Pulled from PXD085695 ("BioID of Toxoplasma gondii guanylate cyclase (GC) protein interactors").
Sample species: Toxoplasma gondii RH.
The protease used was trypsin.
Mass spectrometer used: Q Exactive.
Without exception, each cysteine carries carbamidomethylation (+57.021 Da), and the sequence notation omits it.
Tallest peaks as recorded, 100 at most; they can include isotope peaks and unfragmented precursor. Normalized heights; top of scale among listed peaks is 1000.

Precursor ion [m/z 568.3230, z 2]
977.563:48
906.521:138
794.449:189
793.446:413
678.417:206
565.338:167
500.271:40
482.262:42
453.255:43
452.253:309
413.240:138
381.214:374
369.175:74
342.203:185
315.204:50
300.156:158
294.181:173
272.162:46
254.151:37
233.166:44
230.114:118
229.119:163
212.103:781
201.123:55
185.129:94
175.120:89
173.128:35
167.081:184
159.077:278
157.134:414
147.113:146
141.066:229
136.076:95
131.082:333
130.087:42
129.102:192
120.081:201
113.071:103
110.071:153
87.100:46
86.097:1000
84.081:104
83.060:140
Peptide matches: {"ASAIDLLASFK": "99%"}
Modifications: none | Formula: C52H86N12O16 | Error: +2.6 ppm | Explained intensity: 87% | Measured neutral mass: 1134.631 Da | Residues the ladder does not order: A1-S2
Ion assignments: 84.081 [K-NH3 immonium]; 86.097 [L/I immonium]; 87.100 [L/I immonium isotope]; 120.081 [F immonium]; 129.102 [y1-H2O]; 130.087 [y1-NH3]; 131.082 [a2]; 141.066 [b2-H2O]; 147.113 [y1]; 157.134 [int AI-CO]; 159.077 [b2]; 185.129 [int AI]; 201.123 [int ID-CO]; 212.103 [b3-H2O]; 229.119 [int ID]; 230.114 [b3]; 254.151 [int SAI-H2O]; 272.162 [int SAI]; 294.181 [y2]; 300.156 [int AID]; 342.203 [int IDL]; 381.214 [y3]; 413.240 [int AIDL]; 452.253 [y4]; 453.255 [y4 isotope]; 565.338 [y5]; 678.417 [y6]; 793.446 [y7]; 794.449 [y7 isotope]; 906.521 [y8]; 977.563 [y9]